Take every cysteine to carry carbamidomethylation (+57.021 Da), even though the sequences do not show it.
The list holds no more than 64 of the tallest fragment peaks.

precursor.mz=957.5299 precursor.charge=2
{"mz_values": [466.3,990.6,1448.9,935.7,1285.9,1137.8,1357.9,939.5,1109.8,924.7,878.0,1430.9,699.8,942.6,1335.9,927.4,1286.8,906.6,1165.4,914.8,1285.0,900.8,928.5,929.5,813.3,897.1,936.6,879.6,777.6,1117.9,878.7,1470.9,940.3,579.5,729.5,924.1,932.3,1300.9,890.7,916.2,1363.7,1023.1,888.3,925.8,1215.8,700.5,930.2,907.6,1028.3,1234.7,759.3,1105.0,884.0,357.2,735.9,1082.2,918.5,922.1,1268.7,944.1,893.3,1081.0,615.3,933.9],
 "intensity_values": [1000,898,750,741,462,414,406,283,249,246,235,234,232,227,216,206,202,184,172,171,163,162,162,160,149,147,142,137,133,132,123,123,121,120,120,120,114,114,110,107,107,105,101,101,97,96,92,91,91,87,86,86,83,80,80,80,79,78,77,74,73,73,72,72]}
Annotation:
y4 466.3
y5 579.5
y13²⁺ 735.9
b7 777.6
b8-H2O 906.6
b8-H2O iso1 907.6
b8 924.7
b8 iso1 925.8
y9 990.6
y10 1137.8
b11 1234.7
y11 1300.9
b12 1335.9
y12 1357.9
b13-H2O 1430.9
b13 1448.9
y13 1470.9
Top hit: TTIQLGYFPNVTLPPPR (confidence 99%)
Modified residues: none
Formula: C90H140N22O24
Theoretical neutral mass: 1913.0411 Da
Error: +2.2 ppm
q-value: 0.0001
Protein: Large ribosomal subunit protein uL29m (Tb09.160.5240, Q38EM7)
Residues: 286-302
Observed mass: 1913.045 Da
Residues the ladder does not order: T1-Q4, P9-V11, P14-R17

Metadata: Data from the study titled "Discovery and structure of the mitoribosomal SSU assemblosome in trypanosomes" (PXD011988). The specimen is from Trypanosoma brucei brucei TREU927. Sample conditions: strain: TREU927; material: affinity-purified mitoribosomal small subunit assembly intermediate. The protein sample was treated with trypsin for digestion. The mass spectrometer was LTQ Orbitrap Elite. Fragments were measured at unit resolution, so match them within 0.5 m/z.